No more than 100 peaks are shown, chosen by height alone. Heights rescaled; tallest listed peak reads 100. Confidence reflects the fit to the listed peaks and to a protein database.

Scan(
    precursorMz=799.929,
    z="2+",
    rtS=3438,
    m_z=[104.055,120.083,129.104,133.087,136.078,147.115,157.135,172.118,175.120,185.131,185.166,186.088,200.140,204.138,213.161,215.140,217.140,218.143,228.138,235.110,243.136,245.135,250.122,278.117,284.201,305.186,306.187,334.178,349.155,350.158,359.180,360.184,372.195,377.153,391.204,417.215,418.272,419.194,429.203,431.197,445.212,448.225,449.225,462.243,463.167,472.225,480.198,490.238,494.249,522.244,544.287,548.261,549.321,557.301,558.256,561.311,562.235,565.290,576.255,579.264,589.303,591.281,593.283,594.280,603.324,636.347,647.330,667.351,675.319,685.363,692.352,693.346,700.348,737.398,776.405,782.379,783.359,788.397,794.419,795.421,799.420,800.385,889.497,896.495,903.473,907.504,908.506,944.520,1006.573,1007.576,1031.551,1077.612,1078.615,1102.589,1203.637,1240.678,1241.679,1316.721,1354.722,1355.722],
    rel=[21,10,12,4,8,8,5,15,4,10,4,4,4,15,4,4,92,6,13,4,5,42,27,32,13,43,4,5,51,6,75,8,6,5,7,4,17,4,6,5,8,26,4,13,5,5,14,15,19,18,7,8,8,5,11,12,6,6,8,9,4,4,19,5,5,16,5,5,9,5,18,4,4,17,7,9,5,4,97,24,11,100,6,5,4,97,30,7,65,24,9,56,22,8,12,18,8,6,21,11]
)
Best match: MINYAVIGTSMITGK
Match confidence: 0.99
Mods: none; Elemental formula: C70H119N17O21S2; Bond coverage: 12 of 14; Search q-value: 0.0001; Protein match: Gfo/Idh/MocA family oxidoreductase (BTBSAS_160018, A0A1D2KBP8)
Explained peaks:
  104.055 M immonium
  129.104 y_1-H2O+
  136.078 Y immonium
  147.115 y_1+
  185.166 VI-CO internal
  200.140 IN-CO internal
  204.138 y_2+
  213.161 VI internal
  215.140 IT internal
  217.140 a_2+
  218.143 a_2+ iso1
  228.138 IN internal
  235.110 YA internal
  245.135 b_2+
  250.122 NY-CO internal
  278.117 NY internal
  305.186 y_3+
  306.187 y_3+ iso1
  334.178 YAV internal
  349.155 NYA internal
  350.158 NYA internal iso1
  359.180 b_3+
  360.184 b_3+ iso1
  377.153 GTSM internal
  391.204 INY internal
  418.272 y_4+
  448.225 NYAV internal
  449.225 NYAV internal iso1
  462.243 INYA internal
  494.249 a_4+
  522.244 b_4+
  565.290 a_5+
  576.255 b_5-NH3+
  593.283 b_5+
  636.347 y_6+
  692.352 b_6+
  737.398 y_7+
  776.405 y_8-H2O+
  794.419 y_8+
  795.421 y_8+ iso1
  889.497 y_9-H2O+
  907.504 y_9+
  908.506 y_9+ iso1
  1006.573 y_10+
  1007.576 y_10+ iso1
  1077.612 y_11+
  1078.615 y_11+ iso1
  1240.678 y_12+
  1241.679 y_12+ iso1
  1354.722 y_13+
  1355.722 y_13+ iso1
Another precursor seems to contribute: ALVLTASGELIELDR, charge 2, m/z 800.46; its peaks: y_1+ 175.120, b_2+ 185.131, b_3+ 284.201, y_8+ 944.520, y_9+ 1031.551, y_10+ 1102.589, y_11+ 1203.637, y_12+ 1316.721

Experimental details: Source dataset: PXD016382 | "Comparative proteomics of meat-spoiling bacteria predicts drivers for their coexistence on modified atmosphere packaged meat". Proteins were digested with trypsin. MS/MS on Q Exactive HF-X, fragmentation by HCD.